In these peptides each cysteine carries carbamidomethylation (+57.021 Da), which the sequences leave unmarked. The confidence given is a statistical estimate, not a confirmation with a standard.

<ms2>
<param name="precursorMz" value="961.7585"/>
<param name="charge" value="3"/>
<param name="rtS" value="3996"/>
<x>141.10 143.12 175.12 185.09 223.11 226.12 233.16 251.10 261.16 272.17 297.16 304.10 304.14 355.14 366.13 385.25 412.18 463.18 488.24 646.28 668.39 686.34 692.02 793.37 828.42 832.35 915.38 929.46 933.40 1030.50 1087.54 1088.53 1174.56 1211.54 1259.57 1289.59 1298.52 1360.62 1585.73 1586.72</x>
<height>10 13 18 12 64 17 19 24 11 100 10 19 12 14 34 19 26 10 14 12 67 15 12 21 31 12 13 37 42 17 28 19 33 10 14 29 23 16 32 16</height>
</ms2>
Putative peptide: SYDPPCPGHWTPGAADSGTTCPWLPR 0.99
Modifications: only the fixed ones; Chemical formula: C127H179N35O39S2; Error: -0.1 ppm; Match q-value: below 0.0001; Source protein: Nucleolar protein 3 (NOL3, F1MVS4); Protein positions: 104-129; Taxon: Bos taurus; Neutral mass: 2882.254 Da; Residues whose order the peaks leave open: S1-Y2, P5-T11, P12-A14, P22-W23
Marked peaks: 175.12 (y1); 223.11 (a2); 226.12 (internal PGA); 251.10 (b2); 272.17 (y2); 297.16 (internal PGAA); 355.14 (internal PPC); 366.13 (b3); 385.25 (y3); 412.18 (internal PGAAD); 463.18 (b4); 668.39 (y5); 793.37 (y15++); 828.42 (y6); 929.46 (y7); 1030.50 (y8); 1087.54 (y9); 1174.56 (y10); 1259.57 (y23++); 1289.59 (y11); 1298.52 (b11); 1360.62 (y12); 1585.73 (y15)

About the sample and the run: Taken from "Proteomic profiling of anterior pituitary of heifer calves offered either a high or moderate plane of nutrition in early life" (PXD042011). The sample originates from Bos taurus. Sample details: material: anterior pituitary; treatment: high plane of nutrition; time: 21 weeks of age. For digestion, trypsin was used. Spectra were acquired by HCD fragmentation; the instrument was Q Exactive HF.